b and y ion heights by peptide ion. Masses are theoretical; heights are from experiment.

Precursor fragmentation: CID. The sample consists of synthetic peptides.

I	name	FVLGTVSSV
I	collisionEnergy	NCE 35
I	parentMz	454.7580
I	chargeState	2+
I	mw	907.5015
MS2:
205.118|203 = y2
247.144|133 = b2
292.150|534 = y3
360.228|118 = b3
391.219|806 = y4
417.250|71 = b4
492.266|93 = y5
518.297|999 = b5
549.288|156 = y6
617.366|774 = b6
662.372|177 = y7
704.398|306 = b7
761.440|8 = y8
791.430|301 = b8

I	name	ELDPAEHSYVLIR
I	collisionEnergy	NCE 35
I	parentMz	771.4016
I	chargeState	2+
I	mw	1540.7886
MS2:
243.134|2 = b2
288.203|8 = y2
358.161|3 = b3
396.680|1 = b7(2+)
401.287|33 = y3
440.196|2 = b8(2+)
444.259|21 = y7(2+)
455.214|1 = b4
500.355|26 = y4
508.780|24 = y8(2+)
526.251|9 = b5
544.298|20 = y9(2+)
571.262|1 = b10(2+)
592.825|999 = y10(2+)
627.804|4 = b11(2+)
650.338|122 = y11(2+)
655.293|37 = b6
663.419|46 = y5
684.346|2 = b12(2+)
706.880|33 = y12(2+)
750.451|118 = y6
792.352|22 = b7
879.384|16 = b8
887.510|196 = y7
1016.552|64 = y8
1042.448|10 = b9
1087.589|20 = y9
1141.516|22 = b10
1184.642|70 = y10
1254.600|14 = b11
1299.669|18 = y11
1367.684|25 = b12

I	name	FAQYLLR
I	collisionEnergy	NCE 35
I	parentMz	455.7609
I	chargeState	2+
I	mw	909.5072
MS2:
175.119|98 = y1
219.113|347 = b2
282.679|1 = y4(2+)
288.203|218 = y2
346.708|647 = y5(2+)
347.171|647 = b3
382.227|27 = y6(2+)
401.287|196 = y3
510.235|83 = b4
564.350|781 = y4
623.319|120 = b5
692.409|999 = y5
736.403|92 = b6
763.446|117 = y6

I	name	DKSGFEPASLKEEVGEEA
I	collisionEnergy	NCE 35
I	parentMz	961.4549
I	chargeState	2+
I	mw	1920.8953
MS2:
331.161|23 = b3
348.140|7 = y3
388.183|22 = b4
405.162|23 = y4
460.211|6 = b9(2+)
502.251|9 = y9(2+)
504.230|75 = y5
535.251|78 = b5
580.801|6 = b11(2+)
581.285|7 = y11(2+)
633.273|25 = y6
645.322|20 = b12(2+)
664.294|444 = b6
694.333|8 = y13(2+)
709.844|24 = b13(2+)
759.378|200 = b14(2+)
761.346|36 = b7
762.315|54 = y7
787.888|38 = b15(2+)
796.378|24 = y15(2+)
832.384|152 = b8
839.894|25 = y16(2+)
852.410|483 = b16(2+)
890.410|245 = y8
903.941|811 = y17(2+)
919.416|118 = b9
1003.494|103 = y9
1032.500|219 = b10
1090.526|155 = y10
1160.595|147 = b11
1161.563|136 = y11
1258.616|999 = y12
1289.637|73 = b12
1387.659|117 = y13
1418.680|176 = b13
1517.748|143 = b14
1534.727|28 = y14
1574.770|37 = b15
1591.749|68 = y15
1678.781|85 = y16
1703.812|11 = b16

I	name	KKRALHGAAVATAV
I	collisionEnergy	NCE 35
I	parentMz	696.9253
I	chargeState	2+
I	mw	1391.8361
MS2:
257.197|2 = b2
290.171|4 = y3
361.208|9 = y4
413.298|18 = b3
431.772|26 = b8(2+)
460.277|6 = y5
467.291|55 = b9(2+)
484.335|13 = b4
490.780|4 = y11(2+)
516.825|306 = b10(2+)
531.314|8 = y6
552.343|326 = b11(2+)
597.419|44 = b5
602.867|401 = b12(2+)
632.878|75 = y13(2+)
638.386|999 = b13(2+)
659.372|23 = y8
734.478|101 = b6
791.500|16 = b7
796.431|29 = y9
862.537|65 = b8
909.515|3 = y10
933.574|95 = b9
980.552|4 = y11
1032.642|91 = b10
1103.680|57 = b11
1136.653|20 = y12
1264.748|4 = y13

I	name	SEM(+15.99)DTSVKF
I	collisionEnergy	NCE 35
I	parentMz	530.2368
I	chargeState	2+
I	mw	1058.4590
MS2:
166.086|234 = y1
217.082|295 = b2
291.168|1 = y5(2+)
294.181|801 = y2
348.682|3 = y6(2+)
364.117|116 = b3
393.250|116 = y3
422.199|346 = y7(2+)
447.697|220 = b8(2+)
479.144|148 = b4
480.282|323 = y4
486.721|75 = y8(2+)
580.192|193 = b5
581.329|228 = y5
667.224|90 = b6
696.356|417 = y6
766.292|636 = b7
843.392|999 = y7
894.387|311 = b8
972.434|6 = y8

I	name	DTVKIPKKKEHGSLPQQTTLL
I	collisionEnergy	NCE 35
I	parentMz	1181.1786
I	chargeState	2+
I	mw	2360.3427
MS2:
346.234|1 = y3
444.245|72 = b4
447.281|1 = y4
557.329|343 = b5
575.340|13 = y5
584.358|1 = b10(2+)
654.382|7 = b6
662.349|1 = y12(2+)
681.399|1 = b12(2+)
703.398|8 = y6
724.915|6 = b13(2+)
726.396|2 = y13(2+)
781.457|21 = b14(2+)
782.477|55 = b7
790.444|4 = y14(2+)
800.451|300 = y7
829.983|12 = b15(2+)
854.491|8 = y15(2+)
894.012|84 = b16(2+)
903.018|91 = y16(2+)
910.572|68 = b8
913.535|55 = y8
958.042|192 = b17(2+)
959.560|83 = y17(2+)
1000.567|33 = y9
1023.607|98 = y18(2+)
1038.667|80 = b9
1057.589|91 = y10
1059.089|184 = b19(2+)
1073.141|43 = y19(2+)
1115.631|999 = b20(2+)
1123.665|594 = y20(2+)
1167.710|56 = b10
1194.648|113 = y11
1304.769|150 = b11
1323.690|53 = y12
1361.790|50 = b12
1448.822|73 = b13
1451.785|129 = y13
1561.906|546 = b14
1579.880|83 = y14
1658.959|21 = b15
1707.975|16 = y15
1787.017|100 = b16
1805.028|544 = y16
1915.076|3 = b17
1918.112|44 = y17

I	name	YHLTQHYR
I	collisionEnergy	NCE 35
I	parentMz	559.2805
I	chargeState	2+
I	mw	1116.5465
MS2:
175.119|36 = y1
258.134|8 = b4(2+)
301.130|717 = b2
302.154|61 = y4(2+)
322.164|3 = b5(2+)
338.182|92 = y2
352.677|3 = y5(2+)
409.219|19 = y6(2+)
414.214|344 = b3
472.225|10 = b7(2+)
475.241|102 = y3
477.749|425 = y7(2+)
515.261|64 = b4
603.300|110 = y4
643.320|51 = b5
704.347|439 = y5
780.379|81 = b6
817.432|999 = y6
943.442|60 = b7
954.490|7 = y7

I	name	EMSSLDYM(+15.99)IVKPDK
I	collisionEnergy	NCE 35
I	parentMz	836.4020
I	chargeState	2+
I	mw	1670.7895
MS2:
261.090|79 = b2
262.140|49 = y2
348.122|52 = b3
359.193|999 = y3
435.154|39 = b4
487.287|670 = y4
505.273|53 = y8(2+)
548.238|129 = b5
586.356|253 = y5
619.328|100 = y10(2+)
657.309|91 = b11(2+)
663.265|164 = b6
699.440|302 = y6
705.836|107 = b12(2+)
706.361|649 = y12(2+)
763.349|323 = b13(2+)
826.329|108 = b7
846.475|56 = y7
973.364|34 = b8
1009.539|619 = y8
1086.448|92 = b9
1124.566|536 = y9
1185.517|242 = b10
1237.650|139 = y10
1313.612|299 = b11
1324.682|136 = y11
1410.664|50 = b12
1411.714|204 = y12
1525.691|158 = b13
1542.754|48 = y13

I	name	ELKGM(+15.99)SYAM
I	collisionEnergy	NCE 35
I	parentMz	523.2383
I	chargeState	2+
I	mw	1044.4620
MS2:
150.058|292 = y1
221.095|674 = y2
243.134|94 = b2
288.147|128 = b5(2+)
371.229|93 = b3
384.159|287 = y3
402.175|88 = y7(2+)
413.194|313 = b7(2+)
428.250|64 = b4
448.713|999 = b8(2+)
471.191|292 = y4
575.286|157 = b5
662.318|54 = b6
675.248|155 = y6
803.343|315 = y7
825.381|383 = b7
896.418|674 = b8
916.427|55 = y8

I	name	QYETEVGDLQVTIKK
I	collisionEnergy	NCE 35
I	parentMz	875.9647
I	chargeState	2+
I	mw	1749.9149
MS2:
275.208|78 = y2
292.129|15 = b2
388.292|42 = y3
415.279|12 = y7(2+)
421.172|51 = b3
489.340|178 = y4
501.303|40 = y9(2+)
522.219|40 = b4
588.408|112 = y5
615.359|103 = y11(2+)
651.262|97 = b5
665.882|254 = y12(2+)
716.466|103 = y6
730.404|196 = y13(2+)
750.330|97 = b6
802.912|152 = b14(2+)
807.352|89 = b7
829.551|517 = y7
922.379|160 = b8
944.578|170 = y8
1001.599|999 = y9
1035.463|44 = b9
1100.667|505 = y10
1229.710|109 = y11
1262.590|98 = b11
1330.758|190 = y12
1363.638|23 = b12
1459.800|105 = y13
1476.722|53 = b13
1604.817|69 = b14
1622.864|35 = y14

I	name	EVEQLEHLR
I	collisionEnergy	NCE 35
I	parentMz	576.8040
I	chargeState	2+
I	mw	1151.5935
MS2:
175.119|110 = y1
229.118|82 = b2
277.656|8 = y4(2+)
288.203|328 = y2
334.198|34 = y5(2+)
358.161|74 = b3
398.227|101 = y6(2+)
425.262|712 = y3
462.749|617 = y7(2+)
486.219|62 = b4
489.748|16 = b8(2+)
512.283|284 = y8(2+)
554.305|999 = y4
599.304|98 = b5
667.389|593 = y5
728.346|104 = b6
795.447|438 = y6
865.405|207 = b7
924.490|603 = y7
978.489|180 = b8

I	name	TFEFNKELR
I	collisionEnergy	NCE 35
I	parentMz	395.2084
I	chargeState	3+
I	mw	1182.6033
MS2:
175.119|14 = y1
209.126|10 = y3(2+)
249.123|214 = b2
273.174|12 = y4(2+)
288.203|44 = y2
330.195|70 = y5(2+)
378.166|50 = b3
384.190|41 = b6(2+)
403.730|79 = y6(2+)
417.246|54 = y3
448.711|18 = b7(2+)
468.251|999 = y7(2+)
505.253|9 = b8(2+)
525.234|6 = b4
541.785|469 = y8(2+)
545.341|14 = y4
639.277|4 = b5
659.383|141 = y5
767.372|3 = b6
806.452|1 = y6